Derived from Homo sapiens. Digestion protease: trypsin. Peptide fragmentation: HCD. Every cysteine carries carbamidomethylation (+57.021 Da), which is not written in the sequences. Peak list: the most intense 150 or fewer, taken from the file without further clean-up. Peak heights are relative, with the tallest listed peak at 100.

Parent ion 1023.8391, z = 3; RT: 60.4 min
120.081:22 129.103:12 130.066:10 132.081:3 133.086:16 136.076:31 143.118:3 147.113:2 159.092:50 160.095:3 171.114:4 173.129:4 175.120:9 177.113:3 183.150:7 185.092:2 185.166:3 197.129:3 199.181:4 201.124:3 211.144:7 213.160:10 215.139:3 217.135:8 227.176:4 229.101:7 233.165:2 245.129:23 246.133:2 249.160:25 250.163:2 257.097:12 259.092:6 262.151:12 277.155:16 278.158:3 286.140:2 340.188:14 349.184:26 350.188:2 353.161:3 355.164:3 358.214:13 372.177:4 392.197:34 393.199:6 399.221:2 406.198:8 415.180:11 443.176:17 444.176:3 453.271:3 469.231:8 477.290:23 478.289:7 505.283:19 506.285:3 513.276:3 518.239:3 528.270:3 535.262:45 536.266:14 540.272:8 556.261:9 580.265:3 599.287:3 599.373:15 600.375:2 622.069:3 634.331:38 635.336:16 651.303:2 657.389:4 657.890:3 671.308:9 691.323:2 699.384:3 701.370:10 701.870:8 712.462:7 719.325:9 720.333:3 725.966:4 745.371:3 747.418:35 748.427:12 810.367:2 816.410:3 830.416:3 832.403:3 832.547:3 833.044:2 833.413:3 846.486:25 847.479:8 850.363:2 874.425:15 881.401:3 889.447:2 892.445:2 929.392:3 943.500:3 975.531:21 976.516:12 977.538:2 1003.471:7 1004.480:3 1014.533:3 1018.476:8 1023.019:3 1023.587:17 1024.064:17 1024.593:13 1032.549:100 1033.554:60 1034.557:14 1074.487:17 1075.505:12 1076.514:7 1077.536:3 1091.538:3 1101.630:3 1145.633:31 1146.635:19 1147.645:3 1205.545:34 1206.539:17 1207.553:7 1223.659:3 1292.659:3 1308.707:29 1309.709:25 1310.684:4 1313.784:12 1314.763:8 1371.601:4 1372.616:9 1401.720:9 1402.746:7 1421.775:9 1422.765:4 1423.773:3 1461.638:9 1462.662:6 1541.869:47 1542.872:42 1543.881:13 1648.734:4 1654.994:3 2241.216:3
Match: YIEEPLEEAMPCWLYLGEVLVWSSR
Reliability: good, 90%
Modified residues: only the fixed ones
Molecular formula: C142H209N31O41S2
Monoisotopic mass: 3068.4664 Da
Error: +9.5 ppm
Intensity explained: 56%
Protein: Protein FAM187B (FAM187B, Q17R55)
Location: 167-191
Order not fixed by the main ion series: Y1-I2, E4-L6, P11-W13
Peak identities: 136.076 (imm Y), 143.118 (int. LG-CO), 159.092 (imm W), 160.095 (imm W iso1), 171.114 (int. LG), 175.120 (y1), 183.150 (int. PL-CO), 185.166 (int. VL-CO), 211.144 (int. PL), 213.160 (int. VL), 229.101 (int. MP), 245.129 (y2-NH3), 246.133 (y2-NH3 iso1), 249.160 (a2), 250.163 (a2 iso1), 259.092 (int. EE), 262.151 (y2), 277.155 (b2), 278.158 (b2 iso1), 286.140 (int. GEV), 340.188 (int. EPL), 349.184 (y3), 350.188 (y3 iso1), 372.177 (int. IEE), 406.198 (b3), 469.231 (int. IEEP), 518.239 (y4-NH3), 535.262 (y4), 536.266 (y4 iso1), 634.331 (y5), 635.336 (y5 iso1), 671.308 (int. PLEEAM), 745.371 (b6), 747.418 (y6), 748.427 (y6 iso1), 846.486 (y7), 874.425 (b7), 975.531 (y8), 1003.471 (b8), 1004.480 (b8 iso1), 1014.533 (y9-H2O), 1032.549 (y9), 1033.554 (y9 iso1), 1034.557 (y9 iso2), 1074.487 (b9), 1145.633 (y10), 1146.635 (y10 iso1), 1147.645 (y10 iso2), 1205.545 (b10), 1206.539 (b10 iso1), 1207.553 (b10 iso2), 1308.707 (y11), 1309.709 (y11 iso1), 1421.775 (y12)